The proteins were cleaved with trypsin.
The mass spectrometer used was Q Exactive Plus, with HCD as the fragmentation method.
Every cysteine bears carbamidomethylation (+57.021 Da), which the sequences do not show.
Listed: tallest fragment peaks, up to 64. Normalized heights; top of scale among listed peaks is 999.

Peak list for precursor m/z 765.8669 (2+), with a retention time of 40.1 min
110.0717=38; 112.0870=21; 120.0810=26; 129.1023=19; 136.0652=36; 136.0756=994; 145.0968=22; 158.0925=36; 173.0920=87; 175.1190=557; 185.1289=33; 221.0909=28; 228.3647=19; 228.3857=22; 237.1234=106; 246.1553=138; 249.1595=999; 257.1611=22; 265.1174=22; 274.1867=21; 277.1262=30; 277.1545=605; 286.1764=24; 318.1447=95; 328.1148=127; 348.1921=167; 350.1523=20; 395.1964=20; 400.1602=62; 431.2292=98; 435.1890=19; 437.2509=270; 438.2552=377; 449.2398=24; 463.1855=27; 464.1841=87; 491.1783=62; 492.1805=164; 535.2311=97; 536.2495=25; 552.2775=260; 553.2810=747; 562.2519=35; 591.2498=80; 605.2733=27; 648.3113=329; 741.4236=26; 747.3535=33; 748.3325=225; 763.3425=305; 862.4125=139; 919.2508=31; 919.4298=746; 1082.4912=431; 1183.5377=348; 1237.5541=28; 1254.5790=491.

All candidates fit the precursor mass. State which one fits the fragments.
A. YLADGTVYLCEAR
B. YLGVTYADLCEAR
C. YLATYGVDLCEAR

Choice C (YLATYGVDLCEAR). Counting the matched b and y ions gives 8 for A, 7 for B and 13 for C.

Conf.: very high
Assignments:
y1+: 175.1190
y2+: 246.1553
y4+: 535.2311
y5+: 648.3113
y6+: 763.3425
y7+: 862.4125
y8+: 919.4298
y9+: 1082.4912
y10+: 1183.5377
y11+: 1254.5790
b2+: 277.1545
b3+: 348.1921
b4+: 449.2398
y1-NH3+: 158.0925
y11-NH3+: 1237.5541
b4-H2O+: 431.2292
a2+: 249.1595
int AT-CO: 145.0968
int AT: 173.0920
int LA: 185.1289
int YG: 221.0909
int TY-CO: 237.1234
int TY: 265.1174
int LAT: 286.1764
int YGVD: 435.1890
imm(R-NH3): 112.0870
imm(Y): 136.0756